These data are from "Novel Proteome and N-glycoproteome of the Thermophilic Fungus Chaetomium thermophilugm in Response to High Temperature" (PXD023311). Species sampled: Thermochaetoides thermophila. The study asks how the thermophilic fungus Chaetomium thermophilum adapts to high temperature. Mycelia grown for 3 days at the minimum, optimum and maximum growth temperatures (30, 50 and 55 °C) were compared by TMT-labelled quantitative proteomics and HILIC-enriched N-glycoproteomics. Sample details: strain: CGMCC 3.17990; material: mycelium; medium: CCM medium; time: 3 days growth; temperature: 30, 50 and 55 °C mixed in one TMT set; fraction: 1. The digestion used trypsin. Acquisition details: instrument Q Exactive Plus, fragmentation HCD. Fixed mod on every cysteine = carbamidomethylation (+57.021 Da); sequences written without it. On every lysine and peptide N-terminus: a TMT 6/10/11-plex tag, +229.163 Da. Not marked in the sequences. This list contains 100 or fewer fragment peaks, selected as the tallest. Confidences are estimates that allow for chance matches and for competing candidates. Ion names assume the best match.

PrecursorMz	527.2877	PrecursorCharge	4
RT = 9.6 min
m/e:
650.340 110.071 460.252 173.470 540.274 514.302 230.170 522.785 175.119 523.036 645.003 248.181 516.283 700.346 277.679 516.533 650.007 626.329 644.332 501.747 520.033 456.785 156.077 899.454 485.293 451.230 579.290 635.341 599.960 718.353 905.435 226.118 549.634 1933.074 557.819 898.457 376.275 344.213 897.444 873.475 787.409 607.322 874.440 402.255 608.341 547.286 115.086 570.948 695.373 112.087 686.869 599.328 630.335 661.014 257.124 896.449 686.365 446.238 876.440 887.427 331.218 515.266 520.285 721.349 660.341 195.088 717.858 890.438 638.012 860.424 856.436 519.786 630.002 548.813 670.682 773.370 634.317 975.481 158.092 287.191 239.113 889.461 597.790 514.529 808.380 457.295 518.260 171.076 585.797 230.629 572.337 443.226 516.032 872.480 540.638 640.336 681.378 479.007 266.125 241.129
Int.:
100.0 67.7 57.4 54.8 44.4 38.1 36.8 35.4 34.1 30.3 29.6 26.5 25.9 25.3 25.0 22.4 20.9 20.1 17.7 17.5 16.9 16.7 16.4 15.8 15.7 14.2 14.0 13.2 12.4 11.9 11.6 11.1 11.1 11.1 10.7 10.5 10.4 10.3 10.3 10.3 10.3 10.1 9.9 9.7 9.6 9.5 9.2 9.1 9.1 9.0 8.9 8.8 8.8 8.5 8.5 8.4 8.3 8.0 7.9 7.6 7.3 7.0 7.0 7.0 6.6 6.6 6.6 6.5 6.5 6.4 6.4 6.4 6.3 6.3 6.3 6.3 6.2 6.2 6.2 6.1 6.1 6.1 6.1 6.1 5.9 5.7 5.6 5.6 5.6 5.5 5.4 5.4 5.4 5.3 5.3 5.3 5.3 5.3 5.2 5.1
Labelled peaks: 112.087 Imm-R-NH3; 158.092 y1-NH3; 175.119 y1; 230.170 cleaved tag; 230.629 y4++; 287.191 b1; 344.213 b2; 443.226 y4-NH3; 446.238 y8++; 456.785 b5++; 460.252 y4; 514.302 b6++; 522.785 parent-H2O++++; 523.036 parent-NH3++++; 540.274 y10++; 548.813 b7-H2O++; 549.634 b12+++; 557.819 b7++; 597.790 y11++; 599.328 y5-NH3; 607.322 y15+++; 608.341 b8++; 686.365 b10-H2O++; 686.869 b10-H2O++ 13C; 695.373 b10++; 787.409 y7-NH3; 872.480 b13++; 874.440 y8-NH3; 975.481 y9-NH3
Rank 1: GGPNKDSTSSTRPSTR
Confidence: 99%
Molecular formula: C80[13C]8H150N26[15N]2O31
Monoisotopic mass: 2105.1231 Da
Explained intensity: 33%
Protein match: TeaA receptor TeaR (CTHT_0068370, G0SH19)
Protein positions: 300-315
Taxon: Chaetomium thermophilum
Residues whose order the peaks leave open: P3-K5, T11-R12, S14-T15